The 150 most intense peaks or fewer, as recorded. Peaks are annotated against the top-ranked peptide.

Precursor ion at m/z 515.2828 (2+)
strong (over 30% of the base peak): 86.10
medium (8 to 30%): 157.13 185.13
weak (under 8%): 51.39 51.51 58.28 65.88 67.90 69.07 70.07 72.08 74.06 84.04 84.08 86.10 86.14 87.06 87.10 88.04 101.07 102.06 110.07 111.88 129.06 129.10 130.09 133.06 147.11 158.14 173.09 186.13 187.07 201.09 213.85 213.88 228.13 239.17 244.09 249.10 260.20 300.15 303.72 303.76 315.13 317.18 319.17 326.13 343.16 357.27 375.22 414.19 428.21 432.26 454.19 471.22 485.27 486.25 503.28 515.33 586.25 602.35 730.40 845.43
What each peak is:
* 147.11 = y1
* 260.20 = y2
* 375.22 = y3
* 503.28 = y4
* 602.35 = y5
* 730.40 = y6
* 845.43 = y7
* 185.13 = b2
* 300.15 = b3
* 428.21 = b4
* 129.10 = y1-H2O
* 130.09 = y1-NH3
* 485.27 = y4-H2O
* 486.25 = y4-NH3
* 157.13 = a2
* 187.07 = internal AD
* 228.13 = internal QV
* 244.09 = internal DQ
* 315.13 = internal ADQ
* 343.16 = internal DQV
* 414.19 = internal ADQV
* 471.22 = internal DQVQ
* 72.08 = imm(V)
* 84.04 = imm(Q-NH3)
* 84.08 = imm(K-NH3)
* 86.10 = imm(L/I)
* 88.04 = imm(D)
* 101.07 = imm(Q)
* 158.14 = a2 isotope
* 186.13 = b2 isotope
Call: IADQVQDIK (confidence 99%)
PTMs: none | Molecular formula: C44H76N12O16 | Monoisotopic mass: 1028.5502 Da | Precursor mass error: +0.8 ppm | Intensity explained: 81% | Neutral mass: 1028.551 Da | Residues the ladder does not order: I1-A2

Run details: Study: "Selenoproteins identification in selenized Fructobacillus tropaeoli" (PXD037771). The analysed material came from Fructobacillus tropaeoli. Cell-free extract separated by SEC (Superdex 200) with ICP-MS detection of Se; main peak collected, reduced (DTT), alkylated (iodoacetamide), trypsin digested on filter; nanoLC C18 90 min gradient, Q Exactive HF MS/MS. The sample: strain: CRL 2034; material: cell-free extract; medium: MRSf; time: 24 h growth; extract: size-exclusion chromatography selenium peak fraction, trypsin digest. Proteolytic enzyme: trypsin. The measurements used Q Exactive HF as the mass spectrometer and HCD for fragmentation.